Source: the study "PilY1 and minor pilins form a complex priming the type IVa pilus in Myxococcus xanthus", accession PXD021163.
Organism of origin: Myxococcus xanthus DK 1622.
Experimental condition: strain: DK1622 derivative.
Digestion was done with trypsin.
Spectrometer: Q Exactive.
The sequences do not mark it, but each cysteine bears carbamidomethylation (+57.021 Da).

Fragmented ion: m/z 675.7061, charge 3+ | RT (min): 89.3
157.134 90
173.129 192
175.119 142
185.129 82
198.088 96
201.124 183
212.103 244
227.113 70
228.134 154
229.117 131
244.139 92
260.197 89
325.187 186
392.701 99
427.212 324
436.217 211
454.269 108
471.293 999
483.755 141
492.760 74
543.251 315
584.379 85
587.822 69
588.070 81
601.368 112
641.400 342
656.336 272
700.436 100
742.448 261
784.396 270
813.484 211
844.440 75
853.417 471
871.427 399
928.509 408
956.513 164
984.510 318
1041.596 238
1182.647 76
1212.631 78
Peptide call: SRPSDIQSILDATGLPNLK - 99%
Modified residues: none
Elemental formula: C87H149N25O30
Mass error: +3.1 ppm
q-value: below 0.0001
Species: Myxococcus xanthus
Ions assigned: 260.197 -> y(2), 471.293 -> y(4), 584.379 -> y(5), 641.400 -> y(6), 742.448 -> y(7), 813.484 -> y(8), 928.509 -> y(9), 1041.596 -> y(10), 244.139 -> b(2), 543.251 -> b(5), 656.336 -> b(6), 784.396 -> b(7), 392.701 -> b(7)++, 871.427 -> b(8), 436.217 -> b(8)++, 984.510 -> b(9), 492.760 -> b(9)++, 1212.631 -> b(11), 454.269 -> y(4)-NH3, 227.113 -> b(2)-NH3, 853.417 -> b(8)-H2O, 427.212 -> b(8)-H2O++, 483.755 -> b(9)-H2O++, 956.513 -> a(9), 173.129 -> internal-SI-CO, 201.124 -> internal-SI, 212.103 -> internal-PN, 228.134 -> internal-NL, 229.117 -> internal-DI, 325.187 -> internal-LPN